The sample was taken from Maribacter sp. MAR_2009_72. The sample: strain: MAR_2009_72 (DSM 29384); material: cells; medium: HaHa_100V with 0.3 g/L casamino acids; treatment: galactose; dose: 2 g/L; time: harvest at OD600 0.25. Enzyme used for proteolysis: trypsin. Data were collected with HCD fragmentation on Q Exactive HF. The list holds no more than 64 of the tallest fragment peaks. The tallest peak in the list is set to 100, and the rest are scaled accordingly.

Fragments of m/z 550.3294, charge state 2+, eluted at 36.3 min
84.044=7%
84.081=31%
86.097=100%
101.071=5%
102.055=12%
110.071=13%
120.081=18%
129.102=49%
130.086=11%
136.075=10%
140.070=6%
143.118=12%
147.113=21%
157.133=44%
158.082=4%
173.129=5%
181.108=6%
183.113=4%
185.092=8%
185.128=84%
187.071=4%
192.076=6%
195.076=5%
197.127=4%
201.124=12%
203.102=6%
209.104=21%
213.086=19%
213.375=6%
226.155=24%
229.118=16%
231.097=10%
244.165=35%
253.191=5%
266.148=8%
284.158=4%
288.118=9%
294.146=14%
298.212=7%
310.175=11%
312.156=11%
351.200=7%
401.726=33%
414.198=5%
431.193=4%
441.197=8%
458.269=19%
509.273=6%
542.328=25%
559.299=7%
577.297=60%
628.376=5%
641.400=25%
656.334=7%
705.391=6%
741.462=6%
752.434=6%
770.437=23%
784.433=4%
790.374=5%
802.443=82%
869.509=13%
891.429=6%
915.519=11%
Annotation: 147.113 is y1, 351.200 is y3, 577.297 is y5, 705.391 is y6, 802.443 is y7, 401.726 is y7^2, 458.269 is y8^2, 185.128 is b2, 298.212 is b3, 129.102 is y1-H2O, 130.086 is y1-NH3, 784.433 is y7-H2O, 157.133 is a2, 187.071 is int(EG), 226.155 is int(PK), 431.193 is int(PEGF), 509.273 is int(PKPEG), 656.334 is int(PKPEGF), 84.044 is imm E-H2O, 84.081 is imm K-NH3, 86.097 is imm L/I, 102.055 is imm E, 120.081 is imm F
Candidate peptides:
1. ALLPKPEGFK	0.99
Formula: C53H86N12O13
Monoisotopic mass: 1098.6437 Da
Precursor mass error: +0.5 ppm
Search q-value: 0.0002
Protein: Polyribonucleotide nucleotidyltransferase (pnp, A0A223V6Y4)
Position in protein: 702-711
Measured neutral mass: 1098.644 Da
Probable second peptide in the scan: ETVEVANLPK (2+, m/z 550.30): 231.097 is b2, 244.165 is y2, 542.328 is y5, 641.400 is y6, 770.437 is y7, 869.509 is y8